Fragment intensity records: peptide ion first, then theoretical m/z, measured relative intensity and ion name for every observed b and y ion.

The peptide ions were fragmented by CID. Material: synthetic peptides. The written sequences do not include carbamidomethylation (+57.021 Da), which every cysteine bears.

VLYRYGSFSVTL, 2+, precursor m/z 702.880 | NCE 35
213.160; 12 b2 | 233.150; 304 y2 | 332.218; 28 y3 | 376.223; 10 b3 | 376.708; 10 b6^2 |
419.250; 63 y4 | 493.758; 10 b8^2 | 532.324; 160 b4 | 566.318; 51 y5 | 586.809; 185 b10^2 |
596.803; 103 y10^2 | 637.332; 999 b11^2 | 653.346; 56 y11^2 | 653.350; 56 y6 | 695.388; 7 b5 |
710.372; 13 y7 | 752.409; 107 b6 | 839.441; 108 b7 | 873.435; 68 y8 | 986.509; 330 b8 |
1029.536; 37 y9 | 1073.542; 199 b9 | 1172.610; 981 b10 | 1192.600; 102 y10 | 1273.658; 21 b11 |
1305.684; 2 y11

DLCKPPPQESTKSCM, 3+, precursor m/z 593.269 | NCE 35
229.118; 104 b2 | 259.126; 1 b4^2 | 263.112; 1 y4^2 | 310.089; 9 y2 | 356.178; 18 b6^2 |
357.151; 4 y6^2 | 389.149; 225 b3 | 397.121; 15 y3 | 404.705; 21 b7^2 | 421.673; 9 y7^2 |
468.734; 92 b8^2 | 485.702; 9 y8^2 | 525.216; 45 y4 | 533.255; 76 b9^2 | 534.228; 69 y9^2 |
576.771; 29 b10^2 | 582.755; 20 y10^2 | 614.297; 10 b5 | 626.264; 61 y5 | 627.295; 19 b11^2 |
631.281; 545 y11^2 | 691.343; 21 b12^2 | 695.329; 339 y12^2 | 711.349; 19 b6 | 713.296; 156 y6 |
734.859; 24 b13^2 | 775.344; 999 y13^2 | 808.402; 16 b7 | 814.874; 169 b14^2 | 831.886; 3 y14^2 |
842.338; 144 y7 | 936.461; 22 b8 | 970.397; 13 y8 | 1065.503; 2 b9 | 1067.450; 3 y9 |
1152.535; 1 b10 | 1164.502; 1 y10 | 1253.583; 2 b11 | 1261.555; 9 y11

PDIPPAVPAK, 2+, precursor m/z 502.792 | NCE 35
147.113; 4 y1 | 213.087; 371 b2 | 218.150; 4 y2 | 243.158; 9 y5^2 | 291.684; 6 y6^2 |
315.203; 76 y3 | 326.171; 373 b3 | 340.211; 64 y7^2 | 396.753; 36 y8^2 | 414.271; 18 y4 |
423.224; 47 b4 | 454.266; 5 y9^2 | 485.308; 38 y5 | 520.277; 3 b5 | 582.361; 110 y6 |
591.314; 11 b6 | 679.414; 999 y7 | 690.382; 81 b7 | 787.435; 3 b8 | 792.498; 130 y8 |
858.472; 14 b9 | 907.525; 27 y9

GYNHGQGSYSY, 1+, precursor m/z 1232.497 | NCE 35
432.177; 11 y3 | 472.194; 193 b4 | 519.209; 10 y4 | 529.215; 287 b5 | 576.230; 22 y5 |
657.274; 581 b6 | 704.289; 58 y6 | 714.295; 300 b7 | 761.310; 295 y7 | 801.327; 448 b8 |
898.369; 867 y8 | 964.391; 965 b9 | 1012.412; 418 y9 | 1051.423; 999 b10 | 1175.475; 25 y10

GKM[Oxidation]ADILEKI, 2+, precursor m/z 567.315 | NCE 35
186.124; 204 b2 | 260.115; 344 b5^2 | 260.197; 344 y2 | 308.207; 2 y5^2 | 316.657; 2 b6^2 |
333.159; 59 b3 | 373.199; 4 b7^2 | 389.239; 203 y3 | 401.239; 18 y7^2 | 404.196; 121 b4 |
437.721; 88 b8^2 | 474.757; 53 y8^2 | 501.768; 321 b9^2 | 502.324; 411 y4 | 519.223; 489 b5 |
538.805; 181 y9^2 | 615.408; 536 y5 | 632.307; 239 b6 | 730.435; 171 y6 | 745.391; 398 b7 |
801.472; 390 y7 | 874.434; 999 b8 | 948.507; 601 y8 | 1002.529; 115 b9

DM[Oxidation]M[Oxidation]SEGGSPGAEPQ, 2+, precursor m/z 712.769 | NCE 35
244.129; 299 y2 | 263.070; 2 b2 | 373.172; 54 y3 | 410.105; 22 b3 | 444.209; 8 y4 |
497.137; 33 b4 | 501.230; 7 y5 | 598.283; 999 y6 | 626.180; 308 b5 | 683.201; 64 b6 |
685.315; 180 y7 | 740.223; 113 b7 | 742.337; 56 y8 | 799.358; 414 y9 | 827.255; 751 b8 |
924.307; 7 b9 | 928.401; 52 y10 | 981.329; 18 b10 | 1015.433; 26 y11 | 1052.366; 163 b11 |
1162.468; 1 y12 | 1181.409; 873 b12 | 1278.461; 5 b13 | 1309.504; 1 y13

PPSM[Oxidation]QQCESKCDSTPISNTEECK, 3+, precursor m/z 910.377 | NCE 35
307.143; 50 y2 | 390.663; 4 y6^2 | 429.180; 10 b4 | 436.186; 64 y3 | 539.248; 94 y9^2 |
557.239; 20 b5 | 565.229; 30 y4 | 589.772; 9 y10^2 | 633.288; 29 y11^2 | 666.276; 99 y5 |
675.268; 9 b11^2 | 685.297; 167 b6 | 690.801; 30 y12^2 | 732.781; 391 b12^2 | 780.319; 55 y6 |
826.821; 175 b14^2 | 845.328; 111 b7 | 867.351; 298 y7 | 875.347; 71 b15^2 | 878.380; 285 y15^2 |
942.901; 50 y16^2 | 974.371; 282 b8 | 975.406; 170 b17^2 | 980.435; 21 y8 | 1032.427; 22 b18^2 |
1061.403; 229 b9 | 1077.488; 999 y9 | 1178.536; 157 y10 | 1189.498; 66 b10 | 1265.568; 173 y11 |
1268.009; 27 y21^2 | 1316.535; 21 y22^2 | 1380.595; 135 y12 | 1464.555; 22 b12 | 1540.625; 38 y13 |
1755.752; 11 y15

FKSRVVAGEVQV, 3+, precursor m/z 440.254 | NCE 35
182.105; 1 b3^2 | 246.145; 15 y2 | 260.156; 1 b4^2 | 276.171; 2 b2 | 309.690; 1 b5^2 |
345.213; 6 y3 | 363.203; 1 b3 | 394.742; 3 b7^2 | 423.253; 8 b8^2 | 474.256; 1 y4 |
478.780; 1 y9^2 | 487.775; 95 b9^2 | 522.296; 2 y10^2 | 531.277; 1 y5 | 537.309; 314 b10^2 |
601.338; 999 b11^2 | 602.314; 864 y6 | 618.372; 1 b5 | 717.441; 1 b6 | 974.542; 1 b9

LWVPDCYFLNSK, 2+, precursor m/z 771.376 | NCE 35
234.145; 2 y2 | 300.171; 273 b2 | 348.188; 9 y3 | 399.239; 155 b3 | 461.272; 16 y4 |
496.292; 4 b4 | 572.261; 66 y9^2 | 608.340; 13 y5 | 611.319; 4 b5 | 621.795; 180 y10^2 |
714.834; 18 y11^2 | 931.434; 16 y7 | 934.413; 10 b7 | 1046.461; 10 y8 | 1081.481; 12 b8 |
1143.514; 999 y9 | 1194.565; 16 b9 | 1242.582; 187 y10 | 1308.608; 10 b10 | 1395.640; 4 b11 |
1428.662; 1 y11

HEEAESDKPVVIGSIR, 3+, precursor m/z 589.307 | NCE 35
175.119; 9 y1 | 188.121; 1 y3^2 | 198.579; 8 b3^2 | 216.632; 2 y4^2 | 234.098; 6 b4^2 |
267.109; 135 b2 | 273.174; 2 y5^2 | 288.203; 8 y2 | 298.619; 1 b5^2 | 342.135; 4 b6^2 |
372.242; 2 y7^2 | 375.235; 35 y3 | 396.151; 48 b3 | 399.649; 5 b7^2 | 420.769; 281 y8^2 |
432.257; 369 y4 | 463.696; 7 b8^2 | 467.188; 84 b4 | 484.816; 254 y9^2 | 512.223; 63 b9^2 |
542.330; 8 y10^2 | 545.341; 423 y5 | 561.757; 86 b10^2 | 596.231; 204 b5 | 611.291; 93 b11^2 |
644.409; 604 y6 | 650.367; 16 y12^2 | 667.833; 100 b12^2 | 683.263; 125 b6 | 685.886; 117 y13^2 |
696.344; 15 b13^2 | 739.860; 29 b14^2 | 743.477; 170 y7 | 750.407; 438 y14^2 | 796.402; 13 b15^2 |
798.290; 579 b7 | 814.928; 447 y15^2 | 840.530; 999 y8 | 926.385; 300 b8 | 968.625; 17 y9 |
1023.438; 1 b9 | 1083.652; 5 y10 | 1122.506; 2 b10 | 1170.684; 5 y11 | 1221.575; 3 b11 |
1299.727; 1 y12 | 1334.659; 1 b12